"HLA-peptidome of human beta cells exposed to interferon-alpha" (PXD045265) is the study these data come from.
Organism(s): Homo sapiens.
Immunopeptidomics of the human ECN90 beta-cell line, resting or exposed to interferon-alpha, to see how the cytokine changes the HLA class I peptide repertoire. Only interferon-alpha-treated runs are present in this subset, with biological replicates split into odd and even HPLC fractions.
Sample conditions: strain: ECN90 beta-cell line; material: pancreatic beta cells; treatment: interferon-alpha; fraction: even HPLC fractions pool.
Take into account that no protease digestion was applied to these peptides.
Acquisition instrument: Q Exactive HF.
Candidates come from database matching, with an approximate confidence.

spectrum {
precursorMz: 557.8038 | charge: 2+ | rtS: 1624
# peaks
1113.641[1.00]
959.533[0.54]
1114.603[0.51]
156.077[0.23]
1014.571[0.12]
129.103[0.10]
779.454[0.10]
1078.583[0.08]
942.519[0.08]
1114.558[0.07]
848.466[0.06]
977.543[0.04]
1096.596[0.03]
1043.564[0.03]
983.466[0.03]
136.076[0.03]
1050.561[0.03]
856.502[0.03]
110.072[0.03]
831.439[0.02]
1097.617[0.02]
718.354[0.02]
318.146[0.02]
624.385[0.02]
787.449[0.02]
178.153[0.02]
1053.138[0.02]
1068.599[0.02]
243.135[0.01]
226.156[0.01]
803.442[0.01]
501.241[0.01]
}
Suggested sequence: ATYPRELKH
Probability correct: 99%
Other candidates: none
Molecular formula: C50H79N15O14
Mass error: -0.0 ppm
Intensity explained: 49%
Cleavages seen: 6 of 8
Protein match: ATP-dependent DNA helicase DDX31 (DDX31, Q9H8H2)
Location: 723-731
Organism: Homo sapiens
Measured neutral mass: 1113.593 Da
Annotation: 959.533: b(8) | 1114.603: precursor | 156.077: y(1) | 779.454: y(6) | 942.519: y(7) | 1043.564: y(8) | 136.076: Imm-Y | 110.072: Imm-H | 831.439: b(7) | 718.354: b(6) | 318.146: b(3)-18 | 624.385: int. PRELK | 803.442: a(7)